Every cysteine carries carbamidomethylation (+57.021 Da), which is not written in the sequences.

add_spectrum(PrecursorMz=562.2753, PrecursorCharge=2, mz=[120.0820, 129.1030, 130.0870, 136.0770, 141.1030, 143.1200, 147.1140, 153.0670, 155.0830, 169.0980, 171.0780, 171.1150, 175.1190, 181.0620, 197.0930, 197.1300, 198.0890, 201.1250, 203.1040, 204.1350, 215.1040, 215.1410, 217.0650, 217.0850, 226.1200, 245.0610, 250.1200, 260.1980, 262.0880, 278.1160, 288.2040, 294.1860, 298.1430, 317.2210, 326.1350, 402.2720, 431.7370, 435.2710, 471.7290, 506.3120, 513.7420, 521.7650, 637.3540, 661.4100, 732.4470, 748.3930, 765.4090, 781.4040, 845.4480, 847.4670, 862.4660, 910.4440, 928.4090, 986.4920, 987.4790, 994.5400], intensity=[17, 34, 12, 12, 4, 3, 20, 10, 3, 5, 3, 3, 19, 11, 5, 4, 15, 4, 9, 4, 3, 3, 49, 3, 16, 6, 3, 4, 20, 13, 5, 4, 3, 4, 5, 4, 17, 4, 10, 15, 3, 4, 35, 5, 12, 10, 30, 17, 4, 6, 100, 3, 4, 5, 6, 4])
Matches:
* M[+15.9949]NPQMAFIR (confidence 0.99)
Modifications: oxidation on M1; Elemental formula: C48H78N14O13S2; Error: +4.1 ppm; Share of listed intensity explained: 49%; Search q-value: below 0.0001; Organism: Arabidopsis thaliana
What each peak is:
* 120.0820 = F immonium
* 175.1190 = y1
* 198.0890 = b2-CH4SO
* 226.1200 = int PQ
* 245.0610 = b2-NH3
* 262.0880 = b2
* 288.2040 = y2
* 431.7370 = y7++
* 435.2710 = y3
* 506.3120 = y4
* 637.3540 = y5
* 748.3930 = y6-NH3
* 765.4090 = y6
* 845.4480 = y7-NH3
* 862.4660 = y7

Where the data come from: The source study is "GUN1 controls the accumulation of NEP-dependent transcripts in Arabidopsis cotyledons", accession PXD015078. The sample analysed here came from Arabidopsis thaliana. Conditions of this sample: strain: Col-0; genotype: wild type; material: seedlings (cotyledons); treatment: lincomycin; time: 6 days after sowing; extract: soluble protein fraction. The digesting enzyme was trypsin. For these measurements the instrument was Q Exactive.